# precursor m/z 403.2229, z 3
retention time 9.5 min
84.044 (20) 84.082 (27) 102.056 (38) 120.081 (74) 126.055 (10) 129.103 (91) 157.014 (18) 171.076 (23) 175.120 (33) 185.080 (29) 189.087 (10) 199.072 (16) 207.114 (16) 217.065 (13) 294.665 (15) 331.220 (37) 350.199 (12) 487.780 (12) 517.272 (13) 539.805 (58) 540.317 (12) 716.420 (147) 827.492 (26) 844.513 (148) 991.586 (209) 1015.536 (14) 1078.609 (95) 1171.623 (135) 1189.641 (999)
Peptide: ESFKKQERR
Certainty: very high, 99%
Mods: none | Calculated monoisotopic mass: 1206.6469 Da | Precursor mass error: -0.0 ppm | Intensity explained: 43% | Source protein: Oxysterol-binding protein-related protein 2 (OSBPL2, Q9H1P3) | Precursor neutral mass: 1206.647 Da
Assignments:
84.044 (20) [imm E-18] 84.082 (27) [imm K-17] 102.056 (38) [a1] 120.081 (74) [imm F] 126.055 (10) [unknown] 129.103 (91) [unknown] 157.014 (18) [unknown] 171.076 (23) [unknown] 175.120 (33) [y1] 185.080 (29) [unknown] 189.087 (10) [a2] 199.072 (16) [b2-18] 207.114 (16) [unknown] 217.065 (13) [unknown] 294.665 (15) [y4^2+] 331.220 (37) [y2] 350.199 (12) [y5-17^2+] 487.780 (12) [y7-17^2+] 517.272 (13) [b8^2+] 539.805 (58) [y8^2+] 540.317 (12) [unknown] 716.420 (147) [y5] 827.492 (26) [y6-17] 844.513 (148) [y6] 991.586 (209) [y7] 1015.536 (14) [b8-18] 1078.609 (95) [y8] 1171.623 (135) [unknown] 1189.641 (999) [unknown]

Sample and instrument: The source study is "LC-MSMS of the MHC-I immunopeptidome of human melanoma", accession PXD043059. The sample was sourced from Homo sapiens. Recorded for this sample: extract: MHC class I immunoprecipitated peptides. Data were acquired on peptides that had not been treated with a protease. Which instrument? orbitrap.